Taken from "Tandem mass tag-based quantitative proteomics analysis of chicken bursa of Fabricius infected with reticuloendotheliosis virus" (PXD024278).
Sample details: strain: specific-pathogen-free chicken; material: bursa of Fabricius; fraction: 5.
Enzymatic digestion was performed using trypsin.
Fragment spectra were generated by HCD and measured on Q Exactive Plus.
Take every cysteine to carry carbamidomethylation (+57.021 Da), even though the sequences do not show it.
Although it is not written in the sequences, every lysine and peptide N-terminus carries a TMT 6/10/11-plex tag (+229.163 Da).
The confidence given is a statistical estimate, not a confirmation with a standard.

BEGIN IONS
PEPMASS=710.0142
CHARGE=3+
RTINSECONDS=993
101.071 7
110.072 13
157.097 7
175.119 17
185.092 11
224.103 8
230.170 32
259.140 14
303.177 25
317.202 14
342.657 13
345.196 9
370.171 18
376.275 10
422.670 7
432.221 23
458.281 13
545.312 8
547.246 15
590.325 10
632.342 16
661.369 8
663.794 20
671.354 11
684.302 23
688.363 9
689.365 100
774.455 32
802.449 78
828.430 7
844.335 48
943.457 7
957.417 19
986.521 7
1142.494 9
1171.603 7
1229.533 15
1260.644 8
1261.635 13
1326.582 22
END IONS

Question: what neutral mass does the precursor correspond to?
With 1.00728 as the proton mass, (m/z − 1.00728) × 3 = 2127.021 Da.

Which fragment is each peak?
* 175.119 = y1 +R
* 303.177 = y2 +Q
* 432.221 = y3 +E
* 547.246 = y4 +D
* 684.302 = y5 +H
* 342.657 = y5^2+
* 844.335 = y6 +C
* 422.670 = y6^2+
* 957.417 = y7 +I
* 1142.494 = y9 +GQ
* 1229.533 = y10 +S
* 1326.582 = y11 +P
* 663.794 = y11^2+
* 345.196 = b1 +D
* 458.281 = b2 +L
* 545.312 = b3 +S
* 632.342 = b4 +S
* 689.365 = b5 +G
* 802.449 = b6 +L
* 986.521 = b8 +PS
* 1171.603 = b10 +GQ
* 671.354 = b5-H2O
* 317.202 = a1
* 661.369 = a5
* 774.455 = a6
* 157.097 = PS-CO internal
* 185.092 = PS internal
* 370.171 = PSGQ internal
* 101.071 = Imm-Q
* 110.072 = Imm-H
* 230.170 = tag ion

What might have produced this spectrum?
DLSSGLPSGQICHDEQR
Confidence: 0.99

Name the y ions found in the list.
y1, y2, y3, y4, y5, y6, y7, y9, y10 and y11.